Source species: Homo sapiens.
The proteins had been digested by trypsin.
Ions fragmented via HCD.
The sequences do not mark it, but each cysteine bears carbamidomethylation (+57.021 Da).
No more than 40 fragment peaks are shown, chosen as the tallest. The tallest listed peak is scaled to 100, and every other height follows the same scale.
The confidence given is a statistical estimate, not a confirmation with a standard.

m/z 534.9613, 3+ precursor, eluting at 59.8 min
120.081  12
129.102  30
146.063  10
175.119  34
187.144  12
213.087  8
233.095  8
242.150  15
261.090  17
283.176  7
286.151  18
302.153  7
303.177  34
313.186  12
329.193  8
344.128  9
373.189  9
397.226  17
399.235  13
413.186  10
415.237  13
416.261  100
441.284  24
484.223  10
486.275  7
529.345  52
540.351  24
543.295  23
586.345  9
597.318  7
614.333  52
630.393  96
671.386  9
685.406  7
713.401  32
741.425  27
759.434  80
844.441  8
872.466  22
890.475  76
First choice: [Acetyl]-MKLQAVMETLLQR
Assignment confidence: 99%
PTMs: acetylation on the N-terminus; Molecular formula: C69H123N19O20S2; Error: -0.8 ppm; Share of listed intensity explained: 83%; Bond coverage: 11 of 12; Protein match: AT-rich interactive domain-containing protein 3A (ARID3A, Q99856); Protein positions: 1-13
Annotation:
a1: 146.063
y1: 175.119
int. ME-CO: 233.095
int. LQ: 242.150
int. ME: 261.090
y2-NH3: 286.151
b2: 302.153
y2: 303.177
int. LQA: 313.186
b3-H2O: 397.226
y3-NH3: 399.235
b3: 415.237
y3: 416.261
int. KLQA: 441.284
y8-H2O++: 486.275
y4: 529.345
b4: 543.295
b5: 614.333
y5: 630.393
a6: 685.406
b6: 713.401
y6-H2O: 741.425
y6: 759.434
b7: 844.441
y7-H2O: 872.466
y7: 890.475